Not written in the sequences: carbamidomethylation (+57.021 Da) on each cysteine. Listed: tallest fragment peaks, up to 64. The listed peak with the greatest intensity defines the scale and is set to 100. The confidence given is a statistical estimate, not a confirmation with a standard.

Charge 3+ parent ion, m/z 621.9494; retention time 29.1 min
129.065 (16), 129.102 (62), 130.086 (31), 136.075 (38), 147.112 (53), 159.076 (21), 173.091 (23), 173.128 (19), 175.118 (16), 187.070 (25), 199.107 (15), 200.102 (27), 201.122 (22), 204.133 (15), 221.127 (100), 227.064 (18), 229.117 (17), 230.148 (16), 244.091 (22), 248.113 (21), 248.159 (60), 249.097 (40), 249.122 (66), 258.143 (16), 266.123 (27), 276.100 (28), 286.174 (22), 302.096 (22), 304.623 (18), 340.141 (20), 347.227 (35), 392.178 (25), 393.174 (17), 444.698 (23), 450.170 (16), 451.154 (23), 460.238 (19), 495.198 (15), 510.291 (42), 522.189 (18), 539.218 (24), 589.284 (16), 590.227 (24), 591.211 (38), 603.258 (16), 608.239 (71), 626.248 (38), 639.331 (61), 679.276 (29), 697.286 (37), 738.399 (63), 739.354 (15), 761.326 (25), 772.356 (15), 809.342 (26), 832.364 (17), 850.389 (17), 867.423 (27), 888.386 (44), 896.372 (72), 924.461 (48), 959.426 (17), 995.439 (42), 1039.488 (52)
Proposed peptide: QHSDASAQDGEVEYVTK
Estimated confidence: 0.99
Chemical formula: C77H118N22O32 | Error: -1.0 ppm | Bond coverage: 12 of 16 | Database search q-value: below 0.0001 | Protein: Uncharacterized LOC115594137 (si:dkey-250d21.1, A0A671VPK0) | Protein positions: 789-805 | Protein's organism: Sparus aurata
Matched peaks: 147.112 [y1] | 248.159 [y2] | 347.227 [y3] | 510.291 [y4] | 639.331 [y5] | 738.399 [y6] | 924.461 [y8] | 1039.488 [y9] | 266.123 [b2] | 539.218 [b5] | 626.248 [b6] | 697.286 [b7] | 129.102 [y1-H2O] | 130.086 [y1-NH3] | 230.148 [y2-H2O] | 248.113 [b2-H2O] | 249.097 [b2-NH3] | 450.170 [b4-H2O] | 451.154 [b4-NH3] | 522.189 [b5-NH3] | 608.239 [b6-H2O] | 304.623 [b6-H2O²⁺] | 679.276 [b7-H2O] | 340.141 [b7-H2O²⁺] | 159.076 [int. AS] | 173.128 [int. VT-CO] | 187.070 [int. DA] | 200.102 [int. AQ] | 201.122 [int. VT] | 229.117 [int. EV] | 244.091 [int. QD] | 302.096 [int. DGE] | 392.178 [int. VEY] | 136.075 [immonium Y]

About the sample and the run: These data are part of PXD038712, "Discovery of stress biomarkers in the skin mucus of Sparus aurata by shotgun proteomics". Sample from Sparus aurata. The sample: material: skin mucus; treatment: hypoxia. The protein sample was treated with trypsin for digestion. Which instrument? Q Exactive.